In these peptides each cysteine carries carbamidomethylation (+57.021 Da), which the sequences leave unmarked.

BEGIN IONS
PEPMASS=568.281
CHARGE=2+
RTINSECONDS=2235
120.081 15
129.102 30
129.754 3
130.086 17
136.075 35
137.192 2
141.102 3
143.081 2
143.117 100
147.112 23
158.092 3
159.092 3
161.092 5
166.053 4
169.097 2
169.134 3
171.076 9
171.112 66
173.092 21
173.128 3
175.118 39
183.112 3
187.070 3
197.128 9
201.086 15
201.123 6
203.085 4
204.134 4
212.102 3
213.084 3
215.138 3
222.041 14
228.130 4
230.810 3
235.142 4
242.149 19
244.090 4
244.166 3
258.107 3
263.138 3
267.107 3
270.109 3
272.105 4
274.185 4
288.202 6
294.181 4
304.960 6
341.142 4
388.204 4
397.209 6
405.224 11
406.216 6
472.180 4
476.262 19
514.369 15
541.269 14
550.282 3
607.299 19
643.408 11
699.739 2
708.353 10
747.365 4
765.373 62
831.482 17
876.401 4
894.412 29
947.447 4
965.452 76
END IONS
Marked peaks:
m/z 175.118: y1
m/z 274.185: y2
m/z 405.224: y3
m/z 476.262: y4
m/z 607.299: y5
m/z 708.353: y6
m/z 765.373: y7
m/z 894.412: y8
m/z 965.452: y9
m/z 171.112: b2
m/z 242.149: b3
m/z 158.092: y1-NH3
m/z 388.204: y3-NH3
m/z 747.365: y7-H2O
m/z 876.401: y8-H2O
m/z 947.447: y9-H2O
m/z 143.117: a2
m/z 173.092: internal AE-CO
m/z 187.070: internal EG
m/z 201.086: internal AE
m/z 203.085: internal MA
m/z 258.107: internal AEG
Top hit: AVAEGTMAMVR, 0.99
Modifications: none; Molecular formula: C46H82N14O15S2; Calculated mass: 1134.5525 Da; Backbone bonds with an ion: 9 of 10; Species: Mus musculus

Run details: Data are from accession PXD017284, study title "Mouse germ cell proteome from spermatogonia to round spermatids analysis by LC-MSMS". Species of origin: Mus musculus. The sample: material: male germ cells; fraction: fraction 2. Enzyme: trypsin. Precursors were fragmented using HCD; instrument: Q Exactive HF.